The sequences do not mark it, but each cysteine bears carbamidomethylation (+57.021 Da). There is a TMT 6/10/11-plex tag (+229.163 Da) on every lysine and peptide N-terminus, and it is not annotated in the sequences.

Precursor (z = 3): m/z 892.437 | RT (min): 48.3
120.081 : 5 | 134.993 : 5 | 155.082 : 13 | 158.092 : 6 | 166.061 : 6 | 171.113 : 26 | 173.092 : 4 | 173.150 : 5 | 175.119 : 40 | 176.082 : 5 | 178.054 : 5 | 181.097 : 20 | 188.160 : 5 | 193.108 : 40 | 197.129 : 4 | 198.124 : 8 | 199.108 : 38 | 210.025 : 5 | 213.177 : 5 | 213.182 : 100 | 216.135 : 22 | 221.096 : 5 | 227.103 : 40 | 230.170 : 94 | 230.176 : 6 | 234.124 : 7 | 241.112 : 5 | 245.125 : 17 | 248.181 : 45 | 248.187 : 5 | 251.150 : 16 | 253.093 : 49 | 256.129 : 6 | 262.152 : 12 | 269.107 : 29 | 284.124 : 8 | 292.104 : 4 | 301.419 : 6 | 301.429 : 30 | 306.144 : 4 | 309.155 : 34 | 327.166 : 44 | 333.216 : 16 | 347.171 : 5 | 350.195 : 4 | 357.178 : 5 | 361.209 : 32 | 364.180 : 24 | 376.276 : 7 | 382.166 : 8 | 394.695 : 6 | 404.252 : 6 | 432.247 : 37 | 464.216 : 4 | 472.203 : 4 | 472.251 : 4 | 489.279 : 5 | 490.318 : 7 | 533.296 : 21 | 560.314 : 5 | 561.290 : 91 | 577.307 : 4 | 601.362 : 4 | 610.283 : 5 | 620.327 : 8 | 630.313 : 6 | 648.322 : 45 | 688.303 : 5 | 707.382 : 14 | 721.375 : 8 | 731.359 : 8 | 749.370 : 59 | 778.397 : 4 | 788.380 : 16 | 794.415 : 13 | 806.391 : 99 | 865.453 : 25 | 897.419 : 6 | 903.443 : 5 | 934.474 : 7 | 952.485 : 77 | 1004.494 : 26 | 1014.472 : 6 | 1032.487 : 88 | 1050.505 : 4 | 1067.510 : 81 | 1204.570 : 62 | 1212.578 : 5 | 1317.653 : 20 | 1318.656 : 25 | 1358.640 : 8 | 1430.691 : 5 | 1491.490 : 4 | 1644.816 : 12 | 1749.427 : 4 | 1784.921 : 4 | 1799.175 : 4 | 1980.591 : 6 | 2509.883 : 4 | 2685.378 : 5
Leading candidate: MAESTGPEPTQLHDSASFAQVSR (very high, 99%)
Modifications: only the fixed ones
Intensity explained: 74%
Bond coverage: 19 of 22
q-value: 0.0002
Order not fixed by the main ion series: P9-Q11, Q20-V21
Assignments: immonium F at 120.081; internal-GP at 155.082; y1-NH3 at 158.092; internal-PT-CO at 171.113; y1 at 175.119; internal-PT-H2O at 181.097; internal-PT at 199.108; internal-PE at 227.103; tag ion at 230.170; y2-NH3 at 245.125; internal-LH at 251.150; internal-HD at 253.093; internal-TGP at 256.129; y2 at 262.152; internal-GPE at 284.124; internal-ASF at 306.144; internal-PTQ-H2O at 309.155; internal-PTQ at 327.166; a1 at 333.216; internal-FAQ at 347.171; b1 at 361.209; a2 at 404.252; b2 at 432.247; y4-NH3 at 472.251; y4 at 489.279; a3 at 533.296; y5 at 560.314; b3 at 561.290; internal-PTQLH at 577.307; a4 at 620.327; b4-H2O at 630.313; b4 at 648.322; y6 at 707.382; a5 at 721.375; b5-H2O at 731.359; b5 at 749.370; a6 at 778.397; b6-H2O at 788.380; y7 at 794.415; b6 at 806.391; y8 at 865.453; b15-NH3(2+) at 897.419; b7 at 903.443; y9-H2O at 934.474; y9 at 952.485; a8 at 1004.494; b8-H2O at 1014.472; b8 at 1032.487; y10 at 1067.510; y11 at 1204.570; b10-H2O at 1212.578; y12 at 1317.653; y12 M+1 at 1318.656; b11 at 1358.640

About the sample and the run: Organism of origin: Mus musculus. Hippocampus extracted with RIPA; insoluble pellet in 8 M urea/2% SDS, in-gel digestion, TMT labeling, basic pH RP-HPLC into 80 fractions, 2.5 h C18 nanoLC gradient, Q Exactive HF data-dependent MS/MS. Experimental condition: run type: fraction series; material: hippocampus; time: 12 months of age; extract: RIPA-insoluble fraction (8 M urea, 2% SDS); tmt mix: wild type and N40K transgenic; fraction: 30. The digestion used trypsin. Mass spectrometer: Q Exactive HF. Fragmentation method: HCD.